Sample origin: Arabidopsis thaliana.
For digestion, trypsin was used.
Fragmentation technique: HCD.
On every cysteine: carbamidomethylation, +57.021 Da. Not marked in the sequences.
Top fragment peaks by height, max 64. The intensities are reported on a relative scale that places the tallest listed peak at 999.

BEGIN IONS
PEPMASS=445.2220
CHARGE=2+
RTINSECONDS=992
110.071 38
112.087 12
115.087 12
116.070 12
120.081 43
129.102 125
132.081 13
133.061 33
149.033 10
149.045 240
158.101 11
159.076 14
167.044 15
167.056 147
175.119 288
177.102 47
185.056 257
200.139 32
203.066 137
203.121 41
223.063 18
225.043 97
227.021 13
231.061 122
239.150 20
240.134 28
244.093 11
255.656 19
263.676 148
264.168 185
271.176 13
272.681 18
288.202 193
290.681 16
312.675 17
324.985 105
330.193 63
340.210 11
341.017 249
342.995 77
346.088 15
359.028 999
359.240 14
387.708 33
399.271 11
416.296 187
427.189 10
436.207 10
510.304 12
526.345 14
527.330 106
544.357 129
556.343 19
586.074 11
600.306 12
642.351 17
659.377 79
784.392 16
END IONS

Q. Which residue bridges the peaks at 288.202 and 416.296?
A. The interval measures 128.094 and matches lysine (K), residue mass 128.095.

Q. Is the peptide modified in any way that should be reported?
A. No, nothing to report.

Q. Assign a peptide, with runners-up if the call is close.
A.
* DDDQKLR (0.99)

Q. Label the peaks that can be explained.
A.
112.09	Imm-R-NH3
175.12	y1
203.07	a2
231.06	b2
264.17	y4-NH3 2+
271.18	y2-NH3
272.68	y4 2+
288.20	y2
330.19	y5 2+
346.09	b3
387.71	y6 2+
399.27	y3-NH3
416.30	y3
526.35	y4-H2O
527.33	y4-NH3
544.36	y4
642.35	y5-NH3
659.38	y5

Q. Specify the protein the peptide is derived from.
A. Small ribosomal subunit protein eS6z (RPS6A, O48549), residues 19 to 25; number of other genes with the same peptide: 4.

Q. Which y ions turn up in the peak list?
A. y1, y2, y3, y4, y5 and y6.

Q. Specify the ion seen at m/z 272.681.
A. Identity of m/z 272.681: y4 2+ - the last 4 residues (QKLR), charge 2+.